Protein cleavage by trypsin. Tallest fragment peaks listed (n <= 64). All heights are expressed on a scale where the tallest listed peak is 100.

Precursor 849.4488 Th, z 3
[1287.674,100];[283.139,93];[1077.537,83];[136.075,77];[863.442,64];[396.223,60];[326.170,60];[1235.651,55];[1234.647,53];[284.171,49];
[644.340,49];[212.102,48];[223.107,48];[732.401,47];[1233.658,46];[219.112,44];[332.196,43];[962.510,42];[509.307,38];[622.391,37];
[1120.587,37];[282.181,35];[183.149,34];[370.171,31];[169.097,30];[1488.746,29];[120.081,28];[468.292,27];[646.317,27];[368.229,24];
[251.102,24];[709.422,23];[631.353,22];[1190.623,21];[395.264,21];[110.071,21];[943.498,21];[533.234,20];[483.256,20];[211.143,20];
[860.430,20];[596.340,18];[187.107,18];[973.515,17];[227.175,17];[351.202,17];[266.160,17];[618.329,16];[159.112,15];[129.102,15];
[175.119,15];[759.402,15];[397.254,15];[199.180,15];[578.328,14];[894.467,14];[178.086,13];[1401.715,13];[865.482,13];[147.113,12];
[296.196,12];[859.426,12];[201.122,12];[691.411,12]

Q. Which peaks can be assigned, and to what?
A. Imm-H 110.071, y1-H2O 129.102, Imm-Y 136.075, y1 147.113, SV-CO internal 159.112, SV-H2O internal 169.097, PL-CO internal 183.149, SV internal 187.107, II-CO internal 199.180, IS internal 201.122, PL internal 211.143, PN internal 212.102, a2 223.107, II internal 227.175, b2 251.102, y2-H2O 266.160, PNA internal 283.139, y2 284.171, PLD internal 326.170, SPNA internal 370.171, PNAI internal 396.223, y3 397.254, y4 468.292, PNAII internal 509.307, b5 533.234, PNAIII internal 622.391, y5 631.353, y11^2+ 644.340, b6 646.317, y6 732.401, b7 759.402, y7 863.442, y16^2+ 894.467, y8 962.510, y9 1077.537, y10 1190.623, y11 1287.674, y12 1401.715, y13 1488.746

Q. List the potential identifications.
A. YSPNAIIISVSNPLDVMTYAIHK (confidence 99%)

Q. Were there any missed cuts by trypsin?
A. No.

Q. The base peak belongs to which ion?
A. Peak at m/z 1287.674, assigned y11: the last 11 residues (PLDVMTYAIHK), charge 1+.

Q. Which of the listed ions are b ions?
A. b2, b5, b6 and b7.